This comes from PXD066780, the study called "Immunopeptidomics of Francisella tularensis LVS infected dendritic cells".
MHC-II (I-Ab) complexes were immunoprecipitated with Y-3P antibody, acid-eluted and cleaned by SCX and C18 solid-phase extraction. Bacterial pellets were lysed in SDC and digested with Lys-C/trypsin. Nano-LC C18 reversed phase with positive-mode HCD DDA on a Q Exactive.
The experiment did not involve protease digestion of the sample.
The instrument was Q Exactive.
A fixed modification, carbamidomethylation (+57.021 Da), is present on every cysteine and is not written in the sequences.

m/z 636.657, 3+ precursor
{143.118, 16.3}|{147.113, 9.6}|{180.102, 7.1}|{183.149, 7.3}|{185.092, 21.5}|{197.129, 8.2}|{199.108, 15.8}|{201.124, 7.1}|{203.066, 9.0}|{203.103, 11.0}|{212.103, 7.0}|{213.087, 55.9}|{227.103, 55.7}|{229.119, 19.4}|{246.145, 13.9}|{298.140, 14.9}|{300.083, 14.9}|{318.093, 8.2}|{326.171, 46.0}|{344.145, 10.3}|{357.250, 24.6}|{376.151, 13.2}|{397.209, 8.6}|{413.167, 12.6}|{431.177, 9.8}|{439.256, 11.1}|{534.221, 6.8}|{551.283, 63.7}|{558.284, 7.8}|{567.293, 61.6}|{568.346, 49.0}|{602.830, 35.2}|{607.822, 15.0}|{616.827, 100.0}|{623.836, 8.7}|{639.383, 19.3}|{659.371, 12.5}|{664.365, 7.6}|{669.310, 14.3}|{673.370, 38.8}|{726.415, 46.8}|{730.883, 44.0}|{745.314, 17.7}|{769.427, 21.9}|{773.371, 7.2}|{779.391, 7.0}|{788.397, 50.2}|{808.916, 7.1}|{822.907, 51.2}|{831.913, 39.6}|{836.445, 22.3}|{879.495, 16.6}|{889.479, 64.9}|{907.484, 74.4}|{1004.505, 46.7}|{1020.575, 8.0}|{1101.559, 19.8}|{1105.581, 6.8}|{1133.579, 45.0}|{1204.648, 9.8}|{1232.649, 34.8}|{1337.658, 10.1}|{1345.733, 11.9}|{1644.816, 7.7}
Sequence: VGTKRYMAPEVLDDSIN - confident
Modified residues: none | Monoisotopic mass: 1906.9459 Da | Matched intensity: 62% | Bond coverage: 8 of 16 | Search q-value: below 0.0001 | From protein: TGF-beta receptor type-1 (Tgfbr1, Q64729) | Residues: 373-389 | Protein's organism: Mus musculus | Order not shown by the fragments: V1-M7, P9-E10, I16-N17
Fragment matches: 246.145 y2; 836.445 b7; 907.484 b8; 1133.579 b10; 567.293 b10^2; 1232.649 b11; 616.827 b11^2; 1345.733 b12; 673.370 b12^2; 730.883 b13^2; 788.397 b14^2; 831.913 b15^2; 229.119 y2-17; 431.177 y4-17; 889.479 b8-18; 558.284 b10-18^2; 607.822 b11-18^2; 664.365 b12-18^2; 779.391 b14-18^2; 1644.816 b15-18; 822.907 b15-18^2; 1105.581 a10; 1204.648 a11; 199.108 internal PE-28; 201.124 internal SI; 203.066 internal DS; 227.103 internal PE; 298.140 internal APE; 300.083 internal DDS-18; 318.093 internal DDS; 326.171 internal PEV; 344.145 internal LDD; 397.209 internal APEV; 439.256 internal PEVL; 669.310 internal PEVLDD